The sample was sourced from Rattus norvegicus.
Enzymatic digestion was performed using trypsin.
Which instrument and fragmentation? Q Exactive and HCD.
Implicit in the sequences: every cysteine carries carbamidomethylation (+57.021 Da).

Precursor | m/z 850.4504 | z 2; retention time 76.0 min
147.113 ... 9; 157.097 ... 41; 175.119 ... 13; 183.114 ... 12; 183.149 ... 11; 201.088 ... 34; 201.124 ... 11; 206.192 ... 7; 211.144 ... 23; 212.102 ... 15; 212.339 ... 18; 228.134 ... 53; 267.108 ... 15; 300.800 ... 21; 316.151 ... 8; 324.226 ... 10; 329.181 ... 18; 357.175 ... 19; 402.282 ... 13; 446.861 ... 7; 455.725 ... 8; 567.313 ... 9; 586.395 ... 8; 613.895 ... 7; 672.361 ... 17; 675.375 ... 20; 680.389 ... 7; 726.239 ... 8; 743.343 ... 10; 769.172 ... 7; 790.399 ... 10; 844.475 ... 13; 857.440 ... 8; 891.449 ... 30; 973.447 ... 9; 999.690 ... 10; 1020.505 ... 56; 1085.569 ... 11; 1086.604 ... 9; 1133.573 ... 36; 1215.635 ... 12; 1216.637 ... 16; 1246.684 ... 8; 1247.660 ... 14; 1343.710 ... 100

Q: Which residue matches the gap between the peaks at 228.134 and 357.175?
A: The gap amounts to 129.041; the matching residue is glutamate (E) at residue mass 129.043.

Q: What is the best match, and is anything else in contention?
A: GVAEPLLETDTGDKVR
Est. probability: 0.99
Alternatives: -

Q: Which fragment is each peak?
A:
| m/z | ion |
|---|---|
| 157.097 | b2 |
| 175.119 | y1 |
| 183.149 | internal-PL-CO |
| 201.088 | internal-AE |
| 211.144 | internal-PL |
| 228.134 | b3 |
| 324.226 | internal-PLL |
| 329.181 | a4 |
| 357.175 | b4 |
| 402.282 | y3 |
| 567.313 | b6 |
| 672.361 | y12²⁺ |
| 675.375 | y6 |
| 680.389 | b7 |
| 790.399 | y7 |
| 891.449 | y8 |
| 1020.505 | y9 |
| 1133.573 | y10 |
| 1246.684 | y11 |
| 1343.710 | y12 |

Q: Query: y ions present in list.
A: y1, y3, y6, y7, y8, y9, y10, y11 and y12.